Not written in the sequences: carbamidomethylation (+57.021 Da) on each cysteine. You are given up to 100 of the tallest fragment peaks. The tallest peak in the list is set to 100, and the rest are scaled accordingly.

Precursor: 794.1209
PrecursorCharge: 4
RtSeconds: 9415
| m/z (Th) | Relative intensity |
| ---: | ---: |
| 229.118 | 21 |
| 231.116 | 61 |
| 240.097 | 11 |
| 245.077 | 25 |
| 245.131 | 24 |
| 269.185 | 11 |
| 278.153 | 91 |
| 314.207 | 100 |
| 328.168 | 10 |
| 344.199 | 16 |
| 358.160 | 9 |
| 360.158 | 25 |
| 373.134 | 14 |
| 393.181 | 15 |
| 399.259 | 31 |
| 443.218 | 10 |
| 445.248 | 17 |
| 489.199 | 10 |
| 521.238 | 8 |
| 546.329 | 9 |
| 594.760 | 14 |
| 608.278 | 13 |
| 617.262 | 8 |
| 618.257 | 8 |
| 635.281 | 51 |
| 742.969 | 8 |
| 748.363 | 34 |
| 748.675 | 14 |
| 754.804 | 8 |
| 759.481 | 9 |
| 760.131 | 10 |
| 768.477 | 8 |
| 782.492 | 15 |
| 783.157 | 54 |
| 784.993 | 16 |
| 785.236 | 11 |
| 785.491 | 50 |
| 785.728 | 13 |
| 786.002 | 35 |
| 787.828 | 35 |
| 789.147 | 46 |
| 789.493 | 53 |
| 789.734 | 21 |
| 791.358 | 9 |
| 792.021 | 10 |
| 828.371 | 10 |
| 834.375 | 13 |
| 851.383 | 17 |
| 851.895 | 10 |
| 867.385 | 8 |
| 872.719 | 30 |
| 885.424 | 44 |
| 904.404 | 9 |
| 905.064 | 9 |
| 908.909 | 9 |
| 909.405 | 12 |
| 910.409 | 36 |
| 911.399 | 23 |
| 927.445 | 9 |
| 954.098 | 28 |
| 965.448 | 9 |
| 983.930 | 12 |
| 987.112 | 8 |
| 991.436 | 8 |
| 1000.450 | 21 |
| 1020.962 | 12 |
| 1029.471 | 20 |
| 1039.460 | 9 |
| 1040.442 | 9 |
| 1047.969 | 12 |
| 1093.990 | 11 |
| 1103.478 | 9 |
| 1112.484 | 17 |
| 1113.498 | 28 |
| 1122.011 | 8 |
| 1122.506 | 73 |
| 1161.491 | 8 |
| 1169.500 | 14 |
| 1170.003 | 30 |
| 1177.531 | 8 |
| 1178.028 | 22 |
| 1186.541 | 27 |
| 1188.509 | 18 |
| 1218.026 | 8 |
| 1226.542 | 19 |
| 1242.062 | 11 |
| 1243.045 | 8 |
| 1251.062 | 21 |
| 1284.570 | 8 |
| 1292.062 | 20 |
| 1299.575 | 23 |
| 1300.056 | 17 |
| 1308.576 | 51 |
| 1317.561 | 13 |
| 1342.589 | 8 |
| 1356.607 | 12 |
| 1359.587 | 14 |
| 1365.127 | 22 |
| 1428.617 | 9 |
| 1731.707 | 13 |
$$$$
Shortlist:
1. TLVMLDEQGEQLDRVEEGMN(deam)HINQDMK (0.99)
Modified residues: deamidation on N20 | Calculated mass: 3172.4475 Da | Mass error: +2.2 ppm | Intensity explained: 60% | Neutral mass: 3172.454 Da | Order taken from the database: T1-L2, R14-E16, G18-M19, M26-K27
Fragment ions:
mz,ion
278.153,y2+
393.181,y3+
521.238,y4+
635.281,y5+
748.363,y6+
885.424,y7+
443.218,y7++
1000.450,y8+
1188.509,y10+
594.760,y10++
1317.561,y11+
851.383,y14++
908.909,y15++
965.448,y16++
1029.471,y17++
1093.990,y18++
1122.506,y19++
748.675,y19+++
1186.541,y20++
791.358,y20+++
1251.062,y21++
834.375,y21+++
1308.576,y22++
872.719,y22+++
1365.127,y23++
910.409,y23+++
954.098,y24+++
987.112,y25+++
314.207,b3+
445.248,b4+
617.262,y5-H2O+
618.257,y5-NH3+
1113.498,y9-H2O+
1020.962,y17-NH3++
1177.531,y20-H2O++
1178.028,y20-NH3++
1242.062,y21-H2O++
1299.575,y22-H2O++
1300.056,y22-NH3++
1356.607,y23-NH3++
229.118,internal-LD
231.116,internal-VM
245.077,internal-DE
245.131,internal-ML
344.199,internal-LVM
358.160,internal-LDE
360.158,internal-MLD
373.134,internal-DEQ
489.199,internal-MLDE
909.405,y15++ M+1

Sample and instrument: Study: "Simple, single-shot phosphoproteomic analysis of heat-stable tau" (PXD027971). The study's record names Macaca mulatta and Rattus norvegicus. Sample conditions: material: dorsolateral prefrontal cortex; time: 19.5 years of age; age group: aged, low tau phosphorylation; extract: heat-stable fraction, total lysate (unenriched). Proteolysis was carried out with trypsin. The data come from Q Exactive.